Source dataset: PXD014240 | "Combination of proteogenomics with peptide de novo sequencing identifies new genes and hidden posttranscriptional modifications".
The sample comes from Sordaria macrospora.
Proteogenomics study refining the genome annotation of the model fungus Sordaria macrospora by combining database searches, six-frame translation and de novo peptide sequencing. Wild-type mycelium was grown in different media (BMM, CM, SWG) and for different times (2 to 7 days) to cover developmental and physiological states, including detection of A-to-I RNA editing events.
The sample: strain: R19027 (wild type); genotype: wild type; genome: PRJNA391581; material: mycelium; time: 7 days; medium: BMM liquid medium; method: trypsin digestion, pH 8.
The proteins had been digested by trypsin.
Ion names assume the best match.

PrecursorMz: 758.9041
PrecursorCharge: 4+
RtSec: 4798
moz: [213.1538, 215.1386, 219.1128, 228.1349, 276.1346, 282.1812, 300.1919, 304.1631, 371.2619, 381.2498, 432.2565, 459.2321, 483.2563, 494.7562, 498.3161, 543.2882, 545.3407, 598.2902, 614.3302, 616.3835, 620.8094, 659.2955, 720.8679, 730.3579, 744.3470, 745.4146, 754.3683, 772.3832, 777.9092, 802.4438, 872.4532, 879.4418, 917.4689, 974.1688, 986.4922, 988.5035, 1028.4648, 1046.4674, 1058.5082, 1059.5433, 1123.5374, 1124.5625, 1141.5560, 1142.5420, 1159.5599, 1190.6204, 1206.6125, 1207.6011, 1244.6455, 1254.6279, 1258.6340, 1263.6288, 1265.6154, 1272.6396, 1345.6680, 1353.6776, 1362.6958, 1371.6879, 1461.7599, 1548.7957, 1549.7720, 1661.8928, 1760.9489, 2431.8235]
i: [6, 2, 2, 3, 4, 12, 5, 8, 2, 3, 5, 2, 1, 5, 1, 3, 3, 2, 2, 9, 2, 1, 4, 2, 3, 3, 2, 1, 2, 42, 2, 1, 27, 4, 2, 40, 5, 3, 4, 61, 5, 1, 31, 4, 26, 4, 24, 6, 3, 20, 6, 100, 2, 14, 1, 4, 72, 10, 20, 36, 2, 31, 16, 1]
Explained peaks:
304.1631: y_2
432.2565: y_3
545.3407: y_4
616.3835: y_5
745.4146: y_6
802.4438: y_7
917.4689: y_8
459.2321: y_8++
988.5035: y_9
494.7562: y_9++
1059.5433: y_10
1206.6125: y_11
1263.6288: y_12
1362.6958: y_13
1461.7599: y_14
1548.7957: y_15
1661.8928: y_16
1760.9489: y_17
228.1349: b_3
744.3470: b_8
872.4532: b_9
1058.5082: b_11
1159.5599: b_12
1272.6396: b_13
1371.6879: b_14
1244.6455: b_26++
1345.6680: y_13-NH3
483.2563: b_6-H2O
598.2902: b_7-H2O
1141.5560: b_12-H2O
1142.5420: b_12-NH3
1254.6279: b_13-H2O
1353.6776: b_14-H2O
777.9092: b_16-NH3++
215.1386: internal TI
219.1128: internal FA
276.1346: internal GFA
282.1812: internal VLS-H2O
300.1919: internal VLS
Peptide: IGGTTADQKDATIVLSVVGFAADGEALKER, firm
Modifications: none
Formula: C131H218N36O46
Calculated mass: 3031.5826 Da
Error: +1.5 ppm
Explained intensity: 90%
Bonds covered: 21 of 29
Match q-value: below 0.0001
Protein: Proteasome subunit beta type-6 (SMACR_04232, A0A8S8ZPC5)
Species: Sordaria macrospora
Order not fixed by the main ion series: I1-G3, T4-Q8, D10-A11, E29-R30